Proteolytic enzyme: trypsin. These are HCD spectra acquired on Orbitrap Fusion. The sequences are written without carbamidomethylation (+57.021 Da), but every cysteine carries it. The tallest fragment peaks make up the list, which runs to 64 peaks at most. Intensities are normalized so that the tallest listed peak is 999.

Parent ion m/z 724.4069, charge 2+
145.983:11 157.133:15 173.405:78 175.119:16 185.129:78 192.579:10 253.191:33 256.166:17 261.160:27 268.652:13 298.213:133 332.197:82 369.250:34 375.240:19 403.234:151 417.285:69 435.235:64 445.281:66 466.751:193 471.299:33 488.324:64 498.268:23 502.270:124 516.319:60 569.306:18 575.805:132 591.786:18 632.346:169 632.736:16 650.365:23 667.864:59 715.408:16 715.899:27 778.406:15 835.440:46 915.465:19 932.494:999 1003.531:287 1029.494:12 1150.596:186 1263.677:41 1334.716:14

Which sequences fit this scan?
  LALFAPGQSKPYR (99%)

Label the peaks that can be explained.
* 175.119 = y1
* 435.235 = y3
* 650.365 = y5
* 835.440 = y7
* 932.494 = y8
* 466.751 = y8^2+
* 1003.531 = y9
* 502.270 = y9^2+
* 1150.596 = y10
* 575.805 = y10^2+
* 1263.677 = y11
* 632.346 = y11^2+
* 1334.716 = y12
* 667.864 = y12^2+
* 185.129 = b2
* 298.213 = b3
* 445.281 = b4
* 516.319 = b5
* 915.465 = y8-17
* 157.133 = a2
* 417.285 = a4
* 488.324 = a5
* 715.408 = precursor-18^2+
* 715.899 = precursor-17^2+
* 261.160 = int(LF)
* 332.197 = int(ALF)
* 403.234 = int(ALFA)
* 498.268 = int(PGQSK)

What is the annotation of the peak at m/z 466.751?
The ion y8^2+ gives the peak at m/z 466.751; it corresponds to the last 8 residues (PGQSKPYR), charge 2+.